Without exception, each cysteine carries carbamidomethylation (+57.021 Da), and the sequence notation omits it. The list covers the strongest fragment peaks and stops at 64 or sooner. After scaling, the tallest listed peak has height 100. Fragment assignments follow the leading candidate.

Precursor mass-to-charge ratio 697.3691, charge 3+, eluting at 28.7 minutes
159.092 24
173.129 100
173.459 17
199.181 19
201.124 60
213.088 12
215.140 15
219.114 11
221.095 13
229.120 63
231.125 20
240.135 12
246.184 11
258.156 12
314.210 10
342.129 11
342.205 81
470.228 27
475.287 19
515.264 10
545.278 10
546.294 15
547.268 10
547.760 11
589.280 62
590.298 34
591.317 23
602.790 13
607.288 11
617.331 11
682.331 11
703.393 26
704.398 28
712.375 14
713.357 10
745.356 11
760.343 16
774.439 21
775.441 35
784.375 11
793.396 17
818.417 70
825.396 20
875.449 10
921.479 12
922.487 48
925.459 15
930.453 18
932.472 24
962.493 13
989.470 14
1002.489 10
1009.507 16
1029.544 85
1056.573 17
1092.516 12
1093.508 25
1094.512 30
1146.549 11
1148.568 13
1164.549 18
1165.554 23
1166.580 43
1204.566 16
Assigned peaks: immonium W 159.092, a2 201.124, b2 229.120, y2 246.184, a3 314.210, int PDE 342.129, b3 342.205, int PDEK 470.228, y9^2 515.264, y4 546.294, int PDEKH 607.288, y5 617.331, y12^2 712.375, y14^2 818.417, y16-H2O^2 922.487, y8 932.472, y9 1029.544, y10-H2O 1148.568, y10 1166.580
First choice: LDLIPDEKHPSEVANWVK
Confidence in the match: 99%
Modifications: none
Formula: C95H148N24O29
Monoisotopic mass: 2089.0844 Da
Error: +0.5 ppm
Intensity explained: 42%
Bonds covered: 10 of 17
Protein's organism: Fusobacterium nucleatum
Observed mass: 2089.085 Da
Residues whose order the peaks leave open: L1-D2, P5-D6, E7-K8, S11-V13, N15-W16, V17-K18

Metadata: Species: Fusobacterium nucleatum subsp. nucleatum ATCC 23726. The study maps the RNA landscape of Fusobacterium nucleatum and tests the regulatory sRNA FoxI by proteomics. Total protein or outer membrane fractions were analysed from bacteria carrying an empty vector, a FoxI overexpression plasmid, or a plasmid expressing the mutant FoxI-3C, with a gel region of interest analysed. Experimental condition: strain: ATCC 23726. Digestion enzyme: trypsin. The measurements used Orbitrap Fusion as the mass spectrometer and HCD for fragmentation.